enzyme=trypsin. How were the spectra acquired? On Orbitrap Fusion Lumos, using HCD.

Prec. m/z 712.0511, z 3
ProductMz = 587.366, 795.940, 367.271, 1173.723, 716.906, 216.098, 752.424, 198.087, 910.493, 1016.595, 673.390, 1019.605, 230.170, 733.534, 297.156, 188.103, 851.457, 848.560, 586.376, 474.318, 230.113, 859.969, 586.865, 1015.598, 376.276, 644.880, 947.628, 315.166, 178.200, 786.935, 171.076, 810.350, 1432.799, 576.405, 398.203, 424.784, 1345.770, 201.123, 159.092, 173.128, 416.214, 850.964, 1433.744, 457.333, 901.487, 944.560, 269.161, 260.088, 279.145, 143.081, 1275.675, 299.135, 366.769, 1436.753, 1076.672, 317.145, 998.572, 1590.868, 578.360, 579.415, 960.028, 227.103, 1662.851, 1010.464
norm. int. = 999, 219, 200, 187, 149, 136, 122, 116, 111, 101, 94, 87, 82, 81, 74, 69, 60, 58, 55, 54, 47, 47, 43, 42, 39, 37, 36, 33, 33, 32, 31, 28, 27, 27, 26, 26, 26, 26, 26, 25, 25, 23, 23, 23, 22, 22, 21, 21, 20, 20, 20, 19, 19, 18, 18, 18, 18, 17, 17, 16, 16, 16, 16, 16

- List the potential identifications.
  1. NTVTQSASGDPEVDK[TMT6plex]K[TMT6plex]	near certain, 99%

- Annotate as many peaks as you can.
  y1 376.276
y2 733.534
y2++ 367.271
y3 848.560
y3++ 424.784
y4 947.628
y4++ 474.318
y5 1076.672
y6 1173.723
y6++ 587.366
y7++ 644.880
y8 1345.770
y8++ 673.390
y9 1432.799
y9++ 716.906
y10++ 752.424
y11 1590.868
y11++ 795.940
y12++ 859.969
y13++ 910.493
y14++ 960.028
b2 216.098
b3 315.166
b4 416.214
y6-H2O++ 578.360
y11-H2O++ 786.935
y12-H2O++ 850.964
y12-NH3++ 851.457
y13-H2O++ 901.487
b2-H2O 198.087
b3-H2O 297.156
b4-H2O 398.203
a2 188.103
internal TV-CO 173.128
internal TV 201.123
internal PE 227.103
internal TQ 230.113
internal SGD 260.088
internal TQS-H2O 299.135
internal TQS 317.145
whole tag 230.170

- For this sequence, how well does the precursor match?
  The error is -0.2 ppm relative to the theoretical m/z of 712.0513.

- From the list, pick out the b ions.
  b2, b3 and b4.

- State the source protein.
  Eukaryotic translation initiation factor 2A (Eif2a, Q8BJW6), residues 517 to 532.